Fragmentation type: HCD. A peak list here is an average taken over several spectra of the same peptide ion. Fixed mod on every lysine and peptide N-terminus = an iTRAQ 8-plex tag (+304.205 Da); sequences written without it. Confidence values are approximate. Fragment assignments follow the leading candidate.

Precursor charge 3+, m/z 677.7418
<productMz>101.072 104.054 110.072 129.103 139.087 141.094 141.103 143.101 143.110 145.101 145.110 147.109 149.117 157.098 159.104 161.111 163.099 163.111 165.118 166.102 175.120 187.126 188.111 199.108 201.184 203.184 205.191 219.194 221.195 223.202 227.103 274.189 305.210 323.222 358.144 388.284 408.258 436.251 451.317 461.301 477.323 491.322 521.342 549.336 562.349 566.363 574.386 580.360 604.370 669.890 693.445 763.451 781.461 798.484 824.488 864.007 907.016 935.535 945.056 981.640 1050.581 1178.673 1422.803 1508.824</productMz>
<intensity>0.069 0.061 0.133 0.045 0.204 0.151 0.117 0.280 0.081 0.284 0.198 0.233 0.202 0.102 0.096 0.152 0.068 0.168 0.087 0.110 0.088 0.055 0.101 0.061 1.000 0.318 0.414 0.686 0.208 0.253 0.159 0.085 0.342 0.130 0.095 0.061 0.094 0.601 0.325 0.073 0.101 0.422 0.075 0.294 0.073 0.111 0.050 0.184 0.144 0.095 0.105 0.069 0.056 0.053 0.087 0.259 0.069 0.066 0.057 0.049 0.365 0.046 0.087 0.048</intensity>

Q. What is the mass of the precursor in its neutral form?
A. The value is 2030.204 Da, the product of (m/z − 1.00728) and 3.

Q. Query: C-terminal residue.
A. K, that is, lysine.

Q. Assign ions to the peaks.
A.
451.317 → y1
580.360 → y2
693.445 → y3
824.488 → y4
1050.581 → y6
798.484 → y8^2
436.251 → b1
549.336 → b2
981.640 → b3
491.322 → b3^2
604.370 → b5^2
669.890 → b6^2
562.349 → y2-18
408.258 → a1
521.342 → a2
358.144 → internal PEM
104.054 → imm M
305.210 → tag ion

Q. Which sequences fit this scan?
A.
  MLKPEMIEK (confidence 99%)

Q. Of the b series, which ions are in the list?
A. b1, b2, b3, b5 and b6.

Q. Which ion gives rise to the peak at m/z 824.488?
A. The peak at m/z 824.488 is y4: the last 4 residues (MIEK), charge 1+.